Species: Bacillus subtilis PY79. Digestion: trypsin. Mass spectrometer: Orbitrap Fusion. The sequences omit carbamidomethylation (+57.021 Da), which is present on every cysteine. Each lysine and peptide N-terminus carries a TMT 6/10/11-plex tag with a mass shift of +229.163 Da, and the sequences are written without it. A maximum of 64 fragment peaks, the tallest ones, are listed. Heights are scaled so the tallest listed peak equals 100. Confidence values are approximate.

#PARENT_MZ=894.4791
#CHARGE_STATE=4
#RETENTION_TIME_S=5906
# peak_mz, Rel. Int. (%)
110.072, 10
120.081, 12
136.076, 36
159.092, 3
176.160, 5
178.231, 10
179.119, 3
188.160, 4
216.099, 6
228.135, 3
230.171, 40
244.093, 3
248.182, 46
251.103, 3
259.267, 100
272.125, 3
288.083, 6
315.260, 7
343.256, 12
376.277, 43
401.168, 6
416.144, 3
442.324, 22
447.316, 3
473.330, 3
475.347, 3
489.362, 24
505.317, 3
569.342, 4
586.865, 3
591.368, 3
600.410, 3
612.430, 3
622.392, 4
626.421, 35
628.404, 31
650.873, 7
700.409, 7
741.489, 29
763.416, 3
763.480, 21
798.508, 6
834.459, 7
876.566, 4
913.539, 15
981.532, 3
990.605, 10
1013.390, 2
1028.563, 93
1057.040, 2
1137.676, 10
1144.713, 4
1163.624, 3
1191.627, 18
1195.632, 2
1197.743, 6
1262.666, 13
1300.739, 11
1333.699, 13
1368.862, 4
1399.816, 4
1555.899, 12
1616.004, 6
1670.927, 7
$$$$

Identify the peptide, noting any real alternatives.
LVWLGDDYAALNTNEDGVVYFNIHHIK
ID confidence: high, 90%
Alternatives: none found

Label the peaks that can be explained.
- immonium H, 110.072
- immonium F, 120.081
- immonium Y, 136.076
- immonium W, 159.092
- internal NT, 216.099
- internal LN, 228.135
- tag ion, 230.171
- internal NE, 244.093
- internal DGV, 272.125
- internal GDD, 288.083
- a1, 315.260
- b1, 343.256
- y1, 376.277
- internal LGDD, 401.168
- internal NEDG, 416.144
- b2, 442.324
- y2, 489.362
- y7²⁺, 569.342
- a3, 600.410
- y3, 626.421
- b3, 628.404
- y8²⁺, 650.873
- y9²⁺, 700.409
- b4, 741.489
- y4, 763.480
- b5, 798.508
- y5, 876.566
- b6, 913.539
- y6, 990.605
- b7, 1028.563
- y7, 1137.676
- b8, 1191.627
- b9, 1262.666
- y8, 1300.739
- b10, 1333.699
- y9, 1399.816
- y11, 1555.899
- y12, 1670.927

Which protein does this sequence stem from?
Spore coat protein B (cotB, P07789), residues 117 to 143.